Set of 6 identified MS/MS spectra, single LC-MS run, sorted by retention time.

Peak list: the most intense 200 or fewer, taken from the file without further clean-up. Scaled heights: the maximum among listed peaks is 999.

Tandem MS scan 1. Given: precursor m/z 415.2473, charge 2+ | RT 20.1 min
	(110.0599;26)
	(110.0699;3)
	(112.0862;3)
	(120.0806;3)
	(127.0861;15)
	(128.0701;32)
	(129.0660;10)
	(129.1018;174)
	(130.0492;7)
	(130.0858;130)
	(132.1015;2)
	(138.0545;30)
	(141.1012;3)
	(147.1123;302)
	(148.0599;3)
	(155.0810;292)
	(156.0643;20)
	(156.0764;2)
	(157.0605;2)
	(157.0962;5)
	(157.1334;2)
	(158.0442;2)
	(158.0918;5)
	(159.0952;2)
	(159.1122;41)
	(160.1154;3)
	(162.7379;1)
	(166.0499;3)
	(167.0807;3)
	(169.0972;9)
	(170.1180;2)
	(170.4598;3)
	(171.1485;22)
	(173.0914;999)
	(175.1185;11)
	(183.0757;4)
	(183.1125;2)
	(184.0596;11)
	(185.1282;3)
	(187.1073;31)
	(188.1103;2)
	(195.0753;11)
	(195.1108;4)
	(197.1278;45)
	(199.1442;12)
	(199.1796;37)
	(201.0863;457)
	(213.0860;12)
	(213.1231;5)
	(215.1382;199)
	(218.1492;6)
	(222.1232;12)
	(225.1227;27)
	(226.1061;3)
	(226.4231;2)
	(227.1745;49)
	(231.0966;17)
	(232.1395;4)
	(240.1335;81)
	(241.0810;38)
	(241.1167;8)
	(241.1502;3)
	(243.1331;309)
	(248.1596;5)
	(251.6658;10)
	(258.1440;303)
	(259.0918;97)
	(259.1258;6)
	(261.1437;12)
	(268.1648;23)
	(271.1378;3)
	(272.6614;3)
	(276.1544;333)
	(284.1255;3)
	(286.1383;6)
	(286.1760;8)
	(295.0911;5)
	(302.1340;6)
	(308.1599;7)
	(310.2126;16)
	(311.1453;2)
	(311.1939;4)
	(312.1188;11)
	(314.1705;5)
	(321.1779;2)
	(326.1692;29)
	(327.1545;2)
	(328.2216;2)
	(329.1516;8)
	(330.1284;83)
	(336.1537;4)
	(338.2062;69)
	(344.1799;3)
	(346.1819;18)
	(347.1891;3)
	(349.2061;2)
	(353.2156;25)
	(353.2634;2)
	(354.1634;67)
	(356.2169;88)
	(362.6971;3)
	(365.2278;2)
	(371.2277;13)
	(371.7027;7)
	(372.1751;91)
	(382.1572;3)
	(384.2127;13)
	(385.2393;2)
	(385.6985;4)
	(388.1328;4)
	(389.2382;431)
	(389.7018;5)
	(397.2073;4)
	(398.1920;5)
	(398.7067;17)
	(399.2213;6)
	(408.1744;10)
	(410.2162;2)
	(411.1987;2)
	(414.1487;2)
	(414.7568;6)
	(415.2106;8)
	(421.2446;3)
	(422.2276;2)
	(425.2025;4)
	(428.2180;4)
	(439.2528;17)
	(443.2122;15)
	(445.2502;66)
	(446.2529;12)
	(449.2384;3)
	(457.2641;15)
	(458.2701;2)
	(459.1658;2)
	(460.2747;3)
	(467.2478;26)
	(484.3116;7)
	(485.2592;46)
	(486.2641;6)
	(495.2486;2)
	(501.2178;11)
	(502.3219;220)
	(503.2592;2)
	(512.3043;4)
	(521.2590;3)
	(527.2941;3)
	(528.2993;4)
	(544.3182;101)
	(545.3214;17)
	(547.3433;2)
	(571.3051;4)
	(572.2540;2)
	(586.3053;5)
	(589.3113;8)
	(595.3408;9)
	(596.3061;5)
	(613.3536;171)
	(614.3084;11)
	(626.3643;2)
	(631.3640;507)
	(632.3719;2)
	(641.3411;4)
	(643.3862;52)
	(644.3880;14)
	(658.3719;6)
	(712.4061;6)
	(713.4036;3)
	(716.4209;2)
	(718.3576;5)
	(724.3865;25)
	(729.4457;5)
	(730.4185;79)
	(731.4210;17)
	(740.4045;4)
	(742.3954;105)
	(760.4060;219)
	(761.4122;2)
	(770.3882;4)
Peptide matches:
  VSVVVNGR 90%
Precursor error: -2.1 ppm
What each peak is:
175.12: y1
232.14: y2
346.18: y3
445.25: y4
544.32: y5
272.66: y5^2+
643.39: y6
730.42: y7
187.11: b2
286.18: b3
385.24: b4
484.31: b5
158.09: y1-NH3
329.15: y3-NH3
527.29: y5-NH3
626.36: y6-NH3
712.41: y7-H2O
169.10: b2-H2O
268.16: b3-H2O
159.11: a2
112.09: immonium R-NH3
160.12: a2 isotope
188.11: b2 isotope
347.19: y3 isotope
446.25: y4 isotope
545.32: y5 isotope
644.39: y6 isotope
713.40: y7-H2O isotope
731.42: y7 isotope

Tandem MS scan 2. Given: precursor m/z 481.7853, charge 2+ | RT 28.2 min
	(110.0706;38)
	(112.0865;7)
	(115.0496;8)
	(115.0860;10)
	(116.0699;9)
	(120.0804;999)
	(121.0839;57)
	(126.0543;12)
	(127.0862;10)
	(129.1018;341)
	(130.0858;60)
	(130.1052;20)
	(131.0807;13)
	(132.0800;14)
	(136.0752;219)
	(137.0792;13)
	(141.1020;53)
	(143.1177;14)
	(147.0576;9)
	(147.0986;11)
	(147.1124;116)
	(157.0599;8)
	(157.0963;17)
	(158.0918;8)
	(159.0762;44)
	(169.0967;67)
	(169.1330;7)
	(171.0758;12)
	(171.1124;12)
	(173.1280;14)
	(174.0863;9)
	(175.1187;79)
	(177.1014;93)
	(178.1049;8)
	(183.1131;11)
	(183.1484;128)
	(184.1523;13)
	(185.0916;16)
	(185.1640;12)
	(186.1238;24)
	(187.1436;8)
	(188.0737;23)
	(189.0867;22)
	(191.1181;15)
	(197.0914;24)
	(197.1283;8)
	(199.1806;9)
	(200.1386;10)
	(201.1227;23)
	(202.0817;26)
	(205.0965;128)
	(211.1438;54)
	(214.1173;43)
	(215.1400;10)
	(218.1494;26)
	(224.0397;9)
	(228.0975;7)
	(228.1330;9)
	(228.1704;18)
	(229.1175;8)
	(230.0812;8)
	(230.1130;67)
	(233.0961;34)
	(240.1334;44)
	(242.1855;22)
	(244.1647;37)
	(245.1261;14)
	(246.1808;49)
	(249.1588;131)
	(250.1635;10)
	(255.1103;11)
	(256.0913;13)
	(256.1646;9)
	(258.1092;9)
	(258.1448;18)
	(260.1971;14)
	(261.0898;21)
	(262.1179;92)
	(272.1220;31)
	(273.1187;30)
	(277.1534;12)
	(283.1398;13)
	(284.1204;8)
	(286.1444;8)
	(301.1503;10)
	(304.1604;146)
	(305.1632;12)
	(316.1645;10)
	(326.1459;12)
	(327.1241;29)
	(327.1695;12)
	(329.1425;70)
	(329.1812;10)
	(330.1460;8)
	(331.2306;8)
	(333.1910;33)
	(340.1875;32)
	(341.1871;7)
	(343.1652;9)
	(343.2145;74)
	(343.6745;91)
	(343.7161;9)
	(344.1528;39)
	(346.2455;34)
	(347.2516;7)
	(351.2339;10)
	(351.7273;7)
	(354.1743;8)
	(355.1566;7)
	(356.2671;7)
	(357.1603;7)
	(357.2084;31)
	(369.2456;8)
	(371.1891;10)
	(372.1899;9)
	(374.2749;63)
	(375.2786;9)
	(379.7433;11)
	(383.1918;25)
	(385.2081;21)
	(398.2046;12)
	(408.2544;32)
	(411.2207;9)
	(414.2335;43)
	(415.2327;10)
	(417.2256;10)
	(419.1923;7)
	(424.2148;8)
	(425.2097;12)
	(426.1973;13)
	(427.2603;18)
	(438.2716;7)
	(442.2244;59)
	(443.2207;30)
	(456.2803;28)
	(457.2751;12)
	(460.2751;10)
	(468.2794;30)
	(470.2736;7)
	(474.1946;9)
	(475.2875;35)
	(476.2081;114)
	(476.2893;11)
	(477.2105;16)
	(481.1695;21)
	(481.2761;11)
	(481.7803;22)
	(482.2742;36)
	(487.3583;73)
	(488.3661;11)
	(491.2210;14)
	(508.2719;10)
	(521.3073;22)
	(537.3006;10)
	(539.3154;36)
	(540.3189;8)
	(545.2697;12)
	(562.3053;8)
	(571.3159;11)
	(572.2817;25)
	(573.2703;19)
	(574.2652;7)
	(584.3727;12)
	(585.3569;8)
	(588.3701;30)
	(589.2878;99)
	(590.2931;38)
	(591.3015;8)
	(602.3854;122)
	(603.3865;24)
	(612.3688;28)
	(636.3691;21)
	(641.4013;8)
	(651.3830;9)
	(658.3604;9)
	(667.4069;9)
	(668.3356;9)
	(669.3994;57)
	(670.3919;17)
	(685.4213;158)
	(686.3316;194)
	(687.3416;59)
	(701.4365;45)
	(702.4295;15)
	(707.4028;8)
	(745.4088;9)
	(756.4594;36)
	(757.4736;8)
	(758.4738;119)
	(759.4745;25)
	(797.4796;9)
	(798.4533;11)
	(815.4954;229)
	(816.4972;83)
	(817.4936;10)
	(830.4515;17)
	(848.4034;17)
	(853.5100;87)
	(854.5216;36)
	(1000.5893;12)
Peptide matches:
  FGGVDIKVK 99%
Precursor error: -3.8 ppm
What each peak is:
147.11: y1
246.18: y2
374.27: y3
487.36: y4
602.39: y5
351.23: y6^2+
758.47: y7
379.74: y7^2+
815.50: y8
408.25: y8^2+
205.10: b2
262.12: b3
476.21: b5
129.10: y1-H2O
130.09: y1-NH3
228.17: y2-H2O
356.27: y3-H2O
584.37: y5-H2O
585.36: y5-NH3
797.48: y8-H2O
798.45: b8-H2O
177.10: a2
214.12: internal-GGV
272.12: internal-GVD
329.14: internal-GGVD
385.21: internal-GVDI
456.28: internal-VDIK
120.08: immonium F
121.08: immonium F isotope
130.11: y1-H2O isotope
178.10: a2 isotope
330.15: internal-GGVD isotope
375.28: y3 isotope
477.21: b5 isotope
488.37: y4 isotope
603.39: y5 isotope
759.47: y7 isotope
816.50: y8 isotope
817.49: y8 2nd isotope

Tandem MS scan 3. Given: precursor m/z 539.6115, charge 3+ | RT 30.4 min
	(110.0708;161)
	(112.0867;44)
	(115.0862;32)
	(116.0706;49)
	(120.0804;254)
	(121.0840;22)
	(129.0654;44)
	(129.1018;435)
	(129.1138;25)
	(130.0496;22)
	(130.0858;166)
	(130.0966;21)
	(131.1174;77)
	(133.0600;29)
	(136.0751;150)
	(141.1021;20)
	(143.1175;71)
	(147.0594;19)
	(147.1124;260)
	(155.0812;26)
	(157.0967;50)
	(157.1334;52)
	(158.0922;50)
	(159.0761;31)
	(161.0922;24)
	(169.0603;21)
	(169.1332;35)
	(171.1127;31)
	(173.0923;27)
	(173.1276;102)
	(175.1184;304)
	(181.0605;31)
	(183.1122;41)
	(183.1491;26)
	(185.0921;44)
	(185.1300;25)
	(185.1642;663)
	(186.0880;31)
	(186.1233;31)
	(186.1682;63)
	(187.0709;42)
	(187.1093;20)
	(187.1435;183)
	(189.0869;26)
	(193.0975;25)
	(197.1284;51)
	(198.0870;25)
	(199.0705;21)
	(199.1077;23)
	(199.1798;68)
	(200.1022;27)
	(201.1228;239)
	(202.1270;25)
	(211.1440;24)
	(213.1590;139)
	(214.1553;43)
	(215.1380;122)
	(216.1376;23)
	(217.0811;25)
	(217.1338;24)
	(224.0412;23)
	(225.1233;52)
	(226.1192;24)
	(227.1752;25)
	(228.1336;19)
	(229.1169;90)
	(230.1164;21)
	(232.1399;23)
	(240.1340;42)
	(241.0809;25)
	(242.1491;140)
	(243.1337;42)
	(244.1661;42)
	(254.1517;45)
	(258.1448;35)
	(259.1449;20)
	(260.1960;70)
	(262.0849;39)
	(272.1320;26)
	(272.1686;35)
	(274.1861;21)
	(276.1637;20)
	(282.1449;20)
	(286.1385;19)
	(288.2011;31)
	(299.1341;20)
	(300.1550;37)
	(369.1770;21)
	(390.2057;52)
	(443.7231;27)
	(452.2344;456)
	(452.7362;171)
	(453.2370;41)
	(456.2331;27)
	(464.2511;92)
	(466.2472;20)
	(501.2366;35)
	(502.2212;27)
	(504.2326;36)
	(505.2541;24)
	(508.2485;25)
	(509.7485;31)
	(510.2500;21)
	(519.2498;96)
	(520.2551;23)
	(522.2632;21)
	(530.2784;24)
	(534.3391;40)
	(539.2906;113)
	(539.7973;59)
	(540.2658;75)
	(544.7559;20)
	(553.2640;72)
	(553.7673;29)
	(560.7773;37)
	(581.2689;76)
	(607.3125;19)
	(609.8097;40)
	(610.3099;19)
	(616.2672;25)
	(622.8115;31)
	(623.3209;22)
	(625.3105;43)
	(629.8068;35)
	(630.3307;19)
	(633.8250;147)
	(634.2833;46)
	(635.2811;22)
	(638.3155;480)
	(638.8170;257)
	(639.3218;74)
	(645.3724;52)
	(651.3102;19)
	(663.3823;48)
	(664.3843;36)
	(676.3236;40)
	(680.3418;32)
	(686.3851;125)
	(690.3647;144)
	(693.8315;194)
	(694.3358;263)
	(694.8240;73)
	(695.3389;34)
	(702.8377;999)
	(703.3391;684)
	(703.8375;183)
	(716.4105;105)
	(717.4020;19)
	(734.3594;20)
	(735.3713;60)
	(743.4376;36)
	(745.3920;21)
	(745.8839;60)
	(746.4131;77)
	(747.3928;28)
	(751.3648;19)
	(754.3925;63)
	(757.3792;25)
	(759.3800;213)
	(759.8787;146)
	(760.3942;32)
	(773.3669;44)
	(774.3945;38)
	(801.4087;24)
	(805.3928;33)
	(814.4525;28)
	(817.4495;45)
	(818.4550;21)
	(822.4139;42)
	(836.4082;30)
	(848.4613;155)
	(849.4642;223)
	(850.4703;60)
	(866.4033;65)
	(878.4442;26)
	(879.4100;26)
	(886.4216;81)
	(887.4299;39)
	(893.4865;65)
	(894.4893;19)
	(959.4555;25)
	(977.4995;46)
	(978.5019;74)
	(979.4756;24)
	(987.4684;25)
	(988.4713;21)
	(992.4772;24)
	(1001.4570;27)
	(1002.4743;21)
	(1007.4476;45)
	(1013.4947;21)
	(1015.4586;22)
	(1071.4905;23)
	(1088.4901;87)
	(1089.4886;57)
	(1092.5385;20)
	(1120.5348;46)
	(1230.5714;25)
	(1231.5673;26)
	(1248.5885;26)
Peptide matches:
  VIEGISDLRDETNR 99%
Precursor error: -2.4 ppm
What each peak is:
175.12: y1
390.21: y3
519.25: y4
634.28: y5
452.23: y7^2+
509.75: y8^2+
553.26: y9^2+
609.81: y10^2+
638.32: y11^2+
702.84: y12^2+
759.38: y13^2+
213.16: b2
158.09: y1-NH3
272.13: y2-NH3
501.24: y4-H2O
502.22: y4-NH3
616.27: y5-H2O
443.72: y7-NH3^2+
1001.46: y8-NH3
1088.49: y9-NH3
544.76: y9-NH3^2+
629.81: y11-NH3^2+
693.83: y12-H2O^2+
185.16: a2
143.12: internal-GI-CO
159.08: internal-EG-CO
169.06: internal-EG-H2O
171.11: internal-GI
173.13: internal-IS-CO
183.11: internal-IS-H2O
187.07: internal-EG
201.12: internal-IS
215.14: internal-IE-CO
225.12: internal-IE-H2O
229.12: internal-DL
240.13: internal-GIS-H2O
243.13: internal-IE
258.14: internal-GIS
282.14: internal-IEG-H2O
300.16: internal-IEG
112.09: immonium R-NH3
129.11: immonium R
186.17: a2 isotope
202.13: internal-IS isotope
452.74: y7^2+ isotope
453.24: y7^2+ 2nd isotope
510.25: y8^2+ isotope
520.26: y4 isotope
553.77: y9^2+ isotope
610.31: y10^2+ isotope
635.28: y5 isotope
638.82: y11^2+ isotope
639.32: y11^2+ 2nd isotope
694.34: y12-H2O^2+ isotope
703.34: y12^2+ isotope
703.84: y12^2+ 2nd isotope
759.88: y13^2+ isotope
1089.49: y9-NH3 isotope

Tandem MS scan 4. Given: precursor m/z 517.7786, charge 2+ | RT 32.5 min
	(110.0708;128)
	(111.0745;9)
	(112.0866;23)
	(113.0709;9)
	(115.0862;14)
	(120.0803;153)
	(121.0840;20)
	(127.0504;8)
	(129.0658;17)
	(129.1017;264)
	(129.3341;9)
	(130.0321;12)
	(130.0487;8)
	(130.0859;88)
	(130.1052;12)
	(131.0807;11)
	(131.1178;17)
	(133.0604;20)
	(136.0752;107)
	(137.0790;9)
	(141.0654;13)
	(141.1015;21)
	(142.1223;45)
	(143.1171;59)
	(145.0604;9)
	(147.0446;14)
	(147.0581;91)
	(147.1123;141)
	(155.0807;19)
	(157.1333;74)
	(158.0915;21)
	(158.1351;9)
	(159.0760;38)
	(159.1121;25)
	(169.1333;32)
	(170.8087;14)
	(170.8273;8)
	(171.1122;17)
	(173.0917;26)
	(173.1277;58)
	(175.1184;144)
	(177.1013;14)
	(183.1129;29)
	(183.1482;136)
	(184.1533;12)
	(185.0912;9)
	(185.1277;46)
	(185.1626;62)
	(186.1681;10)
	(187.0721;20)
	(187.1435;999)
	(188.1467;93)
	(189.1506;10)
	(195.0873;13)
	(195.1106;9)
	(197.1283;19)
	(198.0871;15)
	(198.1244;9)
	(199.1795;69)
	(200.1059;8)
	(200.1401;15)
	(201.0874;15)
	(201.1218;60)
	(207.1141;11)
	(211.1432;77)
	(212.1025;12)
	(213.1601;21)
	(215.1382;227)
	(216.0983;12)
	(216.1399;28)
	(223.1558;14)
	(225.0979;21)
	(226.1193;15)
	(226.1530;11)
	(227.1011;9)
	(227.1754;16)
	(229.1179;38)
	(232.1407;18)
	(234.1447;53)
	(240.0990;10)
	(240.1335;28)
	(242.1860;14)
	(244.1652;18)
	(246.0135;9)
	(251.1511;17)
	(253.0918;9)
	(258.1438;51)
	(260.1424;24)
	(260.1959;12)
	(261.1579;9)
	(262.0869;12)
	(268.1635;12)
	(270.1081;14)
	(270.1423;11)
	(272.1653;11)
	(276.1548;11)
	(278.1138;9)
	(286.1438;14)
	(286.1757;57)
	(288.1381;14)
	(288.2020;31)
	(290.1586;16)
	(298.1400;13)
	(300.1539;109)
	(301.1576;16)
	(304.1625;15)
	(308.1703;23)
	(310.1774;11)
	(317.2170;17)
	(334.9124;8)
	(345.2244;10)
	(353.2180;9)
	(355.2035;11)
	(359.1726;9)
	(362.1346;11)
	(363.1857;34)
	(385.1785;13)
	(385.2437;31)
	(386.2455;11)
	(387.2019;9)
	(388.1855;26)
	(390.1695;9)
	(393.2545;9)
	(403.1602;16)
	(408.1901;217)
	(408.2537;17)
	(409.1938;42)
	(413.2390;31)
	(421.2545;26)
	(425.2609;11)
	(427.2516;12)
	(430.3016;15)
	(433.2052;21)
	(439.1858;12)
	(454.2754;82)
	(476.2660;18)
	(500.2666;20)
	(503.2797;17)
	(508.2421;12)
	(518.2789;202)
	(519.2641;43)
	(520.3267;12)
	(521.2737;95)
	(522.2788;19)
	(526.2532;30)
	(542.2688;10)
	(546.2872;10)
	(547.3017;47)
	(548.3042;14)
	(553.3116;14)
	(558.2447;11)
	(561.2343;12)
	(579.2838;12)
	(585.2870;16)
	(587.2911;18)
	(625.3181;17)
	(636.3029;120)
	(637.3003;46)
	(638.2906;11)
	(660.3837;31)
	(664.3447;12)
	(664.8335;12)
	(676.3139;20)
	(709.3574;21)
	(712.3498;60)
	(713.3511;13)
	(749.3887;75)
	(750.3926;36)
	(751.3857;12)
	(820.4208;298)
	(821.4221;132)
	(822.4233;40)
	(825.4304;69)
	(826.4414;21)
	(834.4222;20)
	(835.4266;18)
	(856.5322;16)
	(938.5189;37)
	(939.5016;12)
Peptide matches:
  TIAIDIC[+71.0371]SK 90%
What each peak is:
147.11: y1
234.14: y2
408.19: y3
521.27: y4
636.30: y5
749.39: y6
820.42: y7
215.14: b2
286.18: b3
129.10: y1-H2O
130.09: y1-NH3
197.13: b2-H2O
268.16: b3-H2O
187.14: a2
157.13: internal-IA-CO
185.13: internal-IA
201.12: internal-ID-CO
229.12: internal-ID
260.14: internal-IC[+71.0371]-CO
262.09: internal-C[+71.0371]S
288.14: internal-IC[+71.0371]
300.15: internal-AID
403.16: internal-DIC[+71.0371]
413.24: internal-IAID
158.14: internal-IA-CO isotope
188.15: a2 isotope
189.15: a2 2nd isotope
216.14: b2 isotope
301.16: internal-AID isotope
409.19: y3 isotope
522.28: y4 isotope
637.30: y5 isotope
750.39: y6 isotope
821.42: y7 isotope
822.42: y7 2nd isotope

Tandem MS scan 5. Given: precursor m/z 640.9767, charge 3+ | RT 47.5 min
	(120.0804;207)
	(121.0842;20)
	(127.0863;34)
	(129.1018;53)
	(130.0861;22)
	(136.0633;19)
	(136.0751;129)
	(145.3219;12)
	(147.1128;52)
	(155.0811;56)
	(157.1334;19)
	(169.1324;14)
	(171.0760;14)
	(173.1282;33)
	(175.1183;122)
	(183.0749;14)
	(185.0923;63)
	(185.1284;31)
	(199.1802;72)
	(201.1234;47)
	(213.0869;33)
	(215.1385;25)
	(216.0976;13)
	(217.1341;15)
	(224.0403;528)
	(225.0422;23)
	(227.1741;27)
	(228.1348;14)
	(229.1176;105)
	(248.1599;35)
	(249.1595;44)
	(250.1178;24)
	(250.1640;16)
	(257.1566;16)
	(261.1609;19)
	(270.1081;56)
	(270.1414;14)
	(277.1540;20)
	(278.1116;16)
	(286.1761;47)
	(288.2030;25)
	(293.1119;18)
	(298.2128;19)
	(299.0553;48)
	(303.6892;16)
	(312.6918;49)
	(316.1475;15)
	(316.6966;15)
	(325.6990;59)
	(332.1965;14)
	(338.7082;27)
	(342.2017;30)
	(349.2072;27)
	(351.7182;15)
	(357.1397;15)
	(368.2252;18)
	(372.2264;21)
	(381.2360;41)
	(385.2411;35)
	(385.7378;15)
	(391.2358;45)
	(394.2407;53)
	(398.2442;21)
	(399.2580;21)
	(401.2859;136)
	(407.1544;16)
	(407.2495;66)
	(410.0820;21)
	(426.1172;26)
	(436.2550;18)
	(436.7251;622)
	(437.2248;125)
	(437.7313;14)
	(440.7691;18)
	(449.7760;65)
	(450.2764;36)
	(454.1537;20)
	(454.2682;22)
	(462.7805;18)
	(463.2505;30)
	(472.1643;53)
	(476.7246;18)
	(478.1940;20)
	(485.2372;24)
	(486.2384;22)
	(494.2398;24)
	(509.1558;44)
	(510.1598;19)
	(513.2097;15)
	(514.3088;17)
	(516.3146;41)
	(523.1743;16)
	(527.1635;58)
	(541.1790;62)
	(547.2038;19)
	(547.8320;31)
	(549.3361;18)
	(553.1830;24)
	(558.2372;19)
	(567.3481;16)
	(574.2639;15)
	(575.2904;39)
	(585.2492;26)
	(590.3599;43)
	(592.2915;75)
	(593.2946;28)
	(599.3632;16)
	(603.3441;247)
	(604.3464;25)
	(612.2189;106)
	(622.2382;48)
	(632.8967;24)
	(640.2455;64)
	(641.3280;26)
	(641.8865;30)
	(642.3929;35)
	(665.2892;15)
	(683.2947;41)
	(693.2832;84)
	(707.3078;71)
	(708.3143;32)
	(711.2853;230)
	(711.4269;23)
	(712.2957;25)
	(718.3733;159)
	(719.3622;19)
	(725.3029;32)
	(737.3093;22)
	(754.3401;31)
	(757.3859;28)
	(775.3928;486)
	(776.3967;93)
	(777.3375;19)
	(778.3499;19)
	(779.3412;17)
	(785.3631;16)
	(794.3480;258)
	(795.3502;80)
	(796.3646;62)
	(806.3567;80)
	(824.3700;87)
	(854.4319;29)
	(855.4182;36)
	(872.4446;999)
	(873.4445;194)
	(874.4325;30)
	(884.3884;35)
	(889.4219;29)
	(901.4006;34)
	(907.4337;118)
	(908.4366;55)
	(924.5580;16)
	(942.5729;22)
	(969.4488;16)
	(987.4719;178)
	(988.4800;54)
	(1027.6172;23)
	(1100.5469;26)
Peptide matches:
  YLNYEAFLLSDENTTK 99%
Precursor error: -3.6 ppm
What each peak is:
147.11: y1
248.16: y2
349.21: y3
463.25: y4
592.29: y5
794.35: y7
907.43: y8
277.15: b2
683.29: b5
754.34: b6
901.40: b7
129.10: y1-H2O
130.09: y1-NH3
889.42: y8-H2O
575.29: y10-H2O^2+
665.29: b5-H2O
737.31: b6-NH3
884.39: b7-NH3
249.16: a2
120.08: immonium F
136.08: immonium Y
121.08: immonium F isotope
250.16: a2 isotope
593.29: y5 isotope
795.35: y7 isotope
908.44: y8 isotope

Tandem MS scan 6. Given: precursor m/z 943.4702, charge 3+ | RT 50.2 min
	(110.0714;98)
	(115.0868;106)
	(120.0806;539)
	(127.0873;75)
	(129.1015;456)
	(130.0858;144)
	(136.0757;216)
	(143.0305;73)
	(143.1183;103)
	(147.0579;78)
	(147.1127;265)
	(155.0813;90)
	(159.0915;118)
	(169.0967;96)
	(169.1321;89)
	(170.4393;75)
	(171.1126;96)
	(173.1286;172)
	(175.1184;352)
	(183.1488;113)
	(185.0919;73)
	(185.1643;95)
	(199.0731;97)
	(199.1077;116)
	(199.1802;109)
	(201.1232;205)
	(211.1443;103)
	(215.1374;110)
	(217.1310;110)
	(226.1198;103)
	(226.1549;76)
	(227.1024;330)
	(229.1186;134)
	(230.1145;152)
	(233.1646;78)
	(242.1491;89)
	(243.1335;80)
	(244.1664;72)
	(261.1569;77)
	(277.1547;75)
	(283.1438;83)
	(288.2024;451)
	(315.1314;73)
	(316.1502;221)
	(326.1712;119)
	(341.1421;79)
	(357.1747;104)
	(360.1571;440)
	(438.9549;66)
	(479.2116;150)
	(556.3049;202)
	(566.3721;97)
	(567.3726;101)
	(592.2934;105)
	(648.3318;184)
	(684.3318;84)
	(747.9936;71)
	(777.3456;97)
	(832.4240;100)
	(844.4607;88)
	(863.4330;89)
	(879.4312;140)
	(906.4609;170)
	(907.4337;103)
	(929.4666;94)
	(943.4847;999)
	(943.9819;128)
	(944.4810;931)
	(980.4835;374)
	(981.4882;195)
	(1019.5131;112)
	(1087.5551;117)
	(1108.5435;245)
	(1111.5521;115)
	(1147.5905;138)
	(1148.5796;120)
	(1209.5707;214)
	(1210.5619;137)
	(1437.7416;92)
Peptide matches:
  SDIYIKDALQPFDLTQTNNTFDIR 98%
Precursor error: -5.0 ppm
What each peak is:
175.12: y1
288.20: y2
326.17: y5^2+
879.43: y7
980.48: y8
1108.54: y9
1209.57: y10
316.15: b3
479.21: b4
592.29: b5
906.46: b8
1147.59: b10
832.42: y14-H2O^2+
360.16: internal-PFD
120.08: immonium F
136.08: immonium Y
981.49: y8 isotope

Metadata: Peptides were produced with trypsin as the protease. Mass spectrometer Orbitrap Exploris 480, fragmentation HCD.